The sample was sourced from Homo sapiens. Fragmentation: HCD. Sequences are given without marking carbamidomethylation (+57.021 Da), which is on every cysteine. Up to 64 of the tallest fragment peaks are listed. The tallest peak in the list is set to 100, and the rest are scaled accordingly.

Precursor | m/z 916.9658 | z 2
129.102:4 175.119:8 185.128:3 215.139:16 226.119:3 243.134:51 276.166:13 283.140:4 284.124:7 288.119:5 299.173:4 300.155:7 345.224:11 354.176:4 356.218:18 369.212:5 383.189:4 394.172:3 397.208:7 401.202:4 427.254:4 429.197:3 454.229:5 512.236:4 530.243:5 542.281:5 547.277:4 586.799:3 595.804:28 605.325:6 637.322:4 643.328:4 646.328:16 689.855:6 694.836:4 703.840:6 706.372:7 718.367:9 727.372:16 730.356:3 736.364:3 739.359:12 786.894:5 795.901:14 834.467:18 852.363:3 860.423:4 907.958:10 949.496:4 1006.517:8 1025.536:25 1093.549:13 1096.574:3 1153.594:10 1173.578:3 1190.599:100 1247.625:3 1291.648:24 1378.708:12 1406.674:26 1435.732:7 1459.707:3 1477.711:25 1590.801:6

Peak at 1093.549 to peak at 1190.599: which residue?
Between the peaks lies a gap of 97.050, matching proline (P), for which the residue mass is 97.053.

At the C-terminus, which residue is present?
It is arginine (R).

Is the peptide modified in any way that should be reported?
Nope.

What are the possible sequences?
LEIADTPSGDKTSLETR
Confidence: almost certain

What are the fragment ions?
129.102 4 ?
175.119 8 y1
185.128 3 internal IA
215.139 16 a2
226.119 3 ?
243.134 51 b2
276.166 13 y2
283.140 4 ?
284.124 7 ?
288.119 5 internal ADT
299.173 4 ?
300.155 7 internal IAD
345.224 11 ?
354.176 4 ?
356.218 18 b3
369.212 5 ?
383.189 4 ?
394.172 3 ?
397.208 7 ?
401.202 4 internal IADT
427.254 4 b4
429.197 3 internal EIAD
454.229 5 ?
512.236 4 ?
530.243 5 ?
542.281 5 b5
547.277 4 y10 2+
586.799 3 y11-H2O 2+
595.804 28 y11 2+
605.325 6 y5
637.322 4 y12-H2O 2+
643.328 4 b6
646.328 16 y12 2+
689.855 6 ?
694.836 4 y13-H2O 2+
703.840 6 y13 2+
706.372 7 y6
718.367 9 ?
727.372 16 ?
730.356 3 y14-H2O 2+
736.364 3 ?
739.359 12 y14 2+
786.894 5 y15-H2O 2+
795.901 14 y15 2+
834.467 18 y7
852.363 3 ?
860.423 4 y16 2+
907.958 10 precursor-H2O 2+
949.496 4 y8
1006.517 8 y9
1025.536 25 ?
1093.549 13 y10
1096.574 3 ?
1153.594 10 ?
1173.578 3 y11-NH3
1190.599 100 y11
1247.625 3 ?
1291.648 24 y12
1378.708 12 ?
1406.674 26 y13
1435.732 7 ?
1459.707 3 y14-H2O
1477.711 25 y14
1590.801 6 y15